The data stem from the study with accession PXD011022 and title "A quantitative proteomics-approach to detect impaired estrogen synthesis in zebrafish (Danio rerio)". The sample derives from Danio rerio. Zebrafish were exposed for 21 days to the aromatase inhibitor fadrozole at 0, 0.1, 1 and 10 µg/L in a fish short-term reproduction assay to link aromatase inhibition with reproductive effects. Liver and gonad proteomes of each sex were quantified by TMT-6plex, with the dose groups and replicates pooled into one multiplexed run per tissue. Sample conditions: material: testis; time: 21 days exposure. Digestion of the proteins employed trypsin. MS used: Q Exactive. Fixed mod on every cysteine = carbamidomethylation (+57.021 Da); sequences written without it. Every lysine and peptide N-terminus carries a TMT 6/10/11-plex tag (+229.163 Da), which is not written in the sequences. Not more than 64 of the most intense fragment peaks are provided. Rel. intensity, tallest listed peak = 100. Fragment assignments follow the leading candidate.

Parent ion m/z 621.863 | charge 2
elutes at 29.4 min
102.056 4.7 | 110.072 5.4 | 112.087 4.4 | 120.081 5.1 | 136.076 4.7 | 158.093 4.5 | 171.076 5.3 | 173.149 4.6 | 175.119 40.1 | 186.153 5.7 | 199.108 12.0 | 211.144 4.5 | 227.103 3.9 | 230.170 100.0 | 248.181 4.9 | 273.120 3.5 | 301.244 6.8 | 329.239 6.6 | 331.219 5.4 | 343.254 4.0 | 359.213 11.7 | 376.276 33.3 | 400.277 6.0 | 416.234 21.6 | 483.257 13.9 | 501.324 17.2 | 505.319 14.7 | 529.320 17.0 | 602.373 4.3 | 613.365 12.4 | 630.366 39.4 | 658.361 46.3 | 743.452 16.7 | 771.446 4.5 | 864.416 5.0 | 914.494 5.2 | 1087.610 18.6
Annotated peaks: 175.119 = y1 +R; 613.365 = y5; 914.494 = y8 +ATE; 329.239 = b1 +V; 400.277 = b2 +A; 501.324 = b3 +T; 630.366 = b4 +E; 743.452 = b5 +L; 158.093 = y1-NH3; 273.120 = y2-NH3; 483.257 = y4-NH3; 301.244 = a1; 602.373 = a4; 102.056 = immonium E; 112.087 = immonium R-NH3; 230.170 = intact tag
Rank 1: VATELPLDR, high, 99%
Calculated monoisotopic mass: 1241.7182 Da
Share of listed intensity explained: 55%